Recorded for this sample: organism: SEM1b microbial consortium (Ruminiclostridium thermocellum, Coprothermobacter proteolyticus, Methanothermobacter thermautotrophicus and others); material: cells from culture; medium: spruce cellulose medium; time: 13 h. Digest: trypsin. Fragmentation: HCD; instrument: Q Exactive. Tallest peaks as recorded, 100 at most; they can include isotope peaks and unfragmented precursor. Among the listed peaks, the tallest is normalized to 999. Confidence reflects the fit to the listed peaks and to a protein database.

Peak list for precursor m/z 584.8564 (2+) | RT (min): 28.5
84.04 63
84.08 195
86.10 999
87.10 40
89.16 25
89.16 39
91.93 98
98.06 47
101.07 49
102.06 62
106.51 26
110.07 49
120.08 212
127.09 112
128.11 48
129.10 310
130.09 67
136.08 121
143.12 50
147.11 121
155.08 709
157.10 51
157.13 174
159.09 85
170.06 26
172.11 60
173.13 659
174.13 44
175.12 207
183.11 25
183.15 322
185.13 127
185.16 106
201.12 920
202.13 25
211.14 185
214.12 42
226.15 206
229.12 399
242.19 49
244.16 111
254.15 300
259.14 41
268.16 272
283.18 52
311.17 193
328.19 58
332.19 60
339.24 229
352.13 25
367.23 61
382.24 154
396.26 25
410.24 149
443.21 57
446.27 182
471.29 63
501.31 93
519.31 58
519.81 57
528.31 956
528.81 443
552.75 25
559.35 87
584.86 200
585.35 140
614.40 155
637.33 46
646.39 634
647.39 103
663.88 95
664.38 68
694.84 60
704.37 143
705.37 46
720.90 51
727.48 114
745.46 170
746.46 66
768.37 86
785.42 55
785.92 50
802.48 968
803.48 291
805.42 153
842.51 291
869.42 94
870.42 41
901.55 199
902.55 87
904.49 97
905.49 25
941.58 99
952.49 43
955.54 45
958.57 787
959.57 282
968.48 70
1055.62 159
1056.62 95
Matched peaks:
175.12 → y1 +R
446.27 → y4 +GLT
559.35 → y5 +I
646.39 → y6 +S
745.46 → y7 +V
802.48 → y8 +G
901.55 → y9 +V
958.57 → y10 +G
1055.62 → y11 +P
528.31 → y11^2+
211.14 → b2 +LP
268.16 → b3 +G
367.23 → b4 +V
259.14 → y2-NH3
519.31 → y11-H2O^2+
183.15 → a2
339.24 → a4
584.86 → precursor^2+
127.09 → PG-CO internal
129.10 → GV-CO internal
155.08 → PG internal
157.10 → GV internal
173.13 → SI-CO internal
183.11 → SI-H2O internal
201.12 → SI internal
214.12 → GVG internal
254.15 → PGV internal
311.17 → PGVG internal
410.24 → PGVGV internal
86.10 → imm L/I
87.10 → imm L/I iso1
174.13 → SI-CO internal iso1
202.13 → SI internal iso1
519.81 → y11-H2O^2+ iso1
528.81 → y11^2+ iso1
585.35 → precursor^2+ iso1
647.39 → y6 iso1
746.46 → y7 iso1
803.48 → y8 iso1
902.55 → y9 iso1
959.57 → y10 iso1
1056.62 → y11 iso1
Plausible peptides:
1. LPGVGVSIGLTR [confident, 99%]
Modifications: none; Formula: C52H93N15O15; Calculated monoisotopic mass: 1167.6976 Da; Share of listed intensity explained: 70%; Backbone bonds with an ion: 9 of 11; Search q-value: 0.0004; Protein: Histidine--tRNA ligase (hisS, F4LQQ3); Residues: 318-329; Organism: Tepidanaerobacter acetatoxydans; Measured neutral mass: 1167.698 Da; Order not fixed by the main ion series: G9-T11
Another precursor seems to contribute: DLVDILTRPK (2+, m/z 585.35): y1 147.11, b2 229.12, y2 244.16, b3 328.19, b4 443.21, y4 501.31, y5 614.40, y6 727.48, y7 842.51, y8 941.58